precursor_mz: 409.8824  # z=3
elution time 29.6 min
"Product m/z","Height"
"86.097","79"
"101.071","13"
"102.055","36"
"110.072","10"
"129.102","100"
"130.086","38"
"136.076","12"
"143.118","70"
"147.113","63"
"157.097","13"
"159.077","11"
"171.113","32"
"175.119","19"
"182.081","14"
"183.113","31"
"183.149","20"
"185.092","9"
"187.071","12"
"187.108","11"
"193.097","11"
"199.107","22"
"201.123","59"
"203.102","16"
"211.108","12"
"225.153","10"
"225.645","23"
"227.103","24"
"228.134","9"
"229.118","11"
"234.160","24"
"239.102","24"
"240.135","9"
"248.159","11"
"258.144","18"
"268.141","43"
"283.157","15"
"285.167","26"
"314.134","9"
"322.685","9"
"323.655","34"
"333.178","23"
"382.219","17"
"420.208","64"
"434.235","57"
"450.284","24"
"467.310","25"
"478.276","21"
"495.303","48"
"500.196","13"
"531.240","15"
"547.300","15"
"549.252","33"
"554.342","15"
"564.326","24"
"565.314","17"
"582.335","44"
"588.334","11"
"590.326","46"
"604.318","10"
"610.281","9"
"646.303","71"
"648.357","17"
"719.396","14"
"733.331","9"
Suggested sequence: QRPISPESGEK
Posterior probability: 0.99
Other candidates: -
Bond coverage: 8 of 10
Residues the ladder does not order: Q1-R2, G9-E10
Fragment ions: {"86.097": "Imm-L/I", "101.071": "a1", "102.055": "Imm-E", "129.102": "y1-H2O", "130.086": "y1-NH3", "147.113": "y1", "157.097": "int SP-CO", "159.077": "int GE-CO", "183.113": "int IS-H2O", "185.092": "int SP", "187.071": "int GE", "199.107": "int PE-CO", "201.123": "int IS", "227.103": "int PE", "258.144": "y2-H2O", "268.141": "b2-NH3", "283.157": "b5-NH3++", "285.167": "b2", "314.134": "int SPE", "323.655": "y6++", "333.178": "y3", "382.219": "b3", "420.208": "y4", "467.310": "a4", "478.276": "b4-NH3", "495.303": "b4", "500.196": "int PESGE", "531.240": "y5-H2O", "549.252": "y5", "554.342": "a5", "564.326": "b5-H2O", "565.314": "b5-NH3", "582.335": "b5", "646.303": "y6", "733.331": "y7"}

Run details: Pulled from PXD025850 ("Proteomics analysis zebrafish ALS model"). The sample was prepared from Danio rerio. Sample details: material: whole larvae; time: 6 days post fertilization. The protease here was trypsin. Acquisition was done on Q Exactive.